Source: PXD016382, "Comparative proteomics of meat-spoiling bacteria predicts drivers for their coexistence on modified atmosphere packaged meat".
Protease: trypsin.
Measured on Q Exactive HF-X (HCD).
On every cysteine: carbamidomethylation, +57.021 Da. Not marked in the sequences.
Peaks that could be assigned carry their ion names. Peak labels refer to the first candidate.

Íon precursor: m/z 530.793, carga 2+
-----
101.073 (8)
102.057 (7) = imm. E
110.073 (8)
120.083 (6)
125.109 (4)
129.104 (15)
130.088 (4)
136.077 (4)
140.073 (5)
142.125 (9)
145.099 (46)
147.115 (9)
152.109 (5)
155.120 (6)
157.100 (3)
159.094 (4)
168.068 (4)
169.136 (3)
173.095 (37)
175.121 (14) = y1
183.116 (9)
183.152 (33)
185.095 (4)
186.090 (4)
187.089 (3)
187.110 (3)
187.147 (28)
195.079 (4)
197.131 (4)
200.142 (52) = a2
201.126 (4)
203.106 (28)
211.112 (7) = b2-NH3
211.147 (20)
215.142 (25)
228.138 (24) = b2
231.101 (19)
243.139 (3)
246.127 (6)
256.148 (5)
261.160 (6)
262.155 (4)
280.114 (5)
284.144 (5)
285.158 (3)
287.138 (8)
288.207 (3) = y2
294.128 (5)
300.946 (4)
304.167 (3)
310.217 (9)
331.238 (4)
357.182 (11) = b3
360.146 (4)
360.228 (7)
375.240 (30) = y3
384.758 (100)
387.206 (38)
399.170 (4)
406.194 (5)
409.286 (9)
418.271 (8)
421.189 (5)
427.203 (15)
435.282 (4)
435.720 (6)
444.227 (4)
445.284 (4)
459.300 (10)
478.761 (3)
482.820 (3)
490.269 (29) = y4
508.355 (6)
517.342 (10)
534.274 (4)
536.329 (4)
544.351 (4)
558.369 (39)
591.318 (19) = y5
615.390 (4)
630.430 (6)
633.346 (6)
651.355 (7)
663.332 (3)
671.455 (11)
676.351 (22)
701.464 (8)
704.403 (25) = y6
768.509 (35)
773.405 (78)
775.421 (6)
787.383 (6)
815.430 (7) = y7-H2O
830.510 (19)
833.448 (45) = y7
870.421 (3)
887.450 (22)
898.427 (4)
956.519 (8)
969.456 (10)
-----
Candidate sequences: {"NLEITDSIR": "99%"}
Modifications: none
Monoisotopic mass: 1059.5560 Da
Explained intensity: 22%
Source protein: DNA mismatch repair protein MutS (mutS, A0A1D2LYB1)
Protein positions: 262-270
Order not shown by the fragments: N1-L2
Probably co-isolated: TEEAIVSALK/2 at m/z 530.81, with y1 147.115 | b2 231.101 | y3 331.238 | b3 360.146 | y4 418.271 | y5 517.342 | y6 630.430 | y7 701.464 | y8 830.510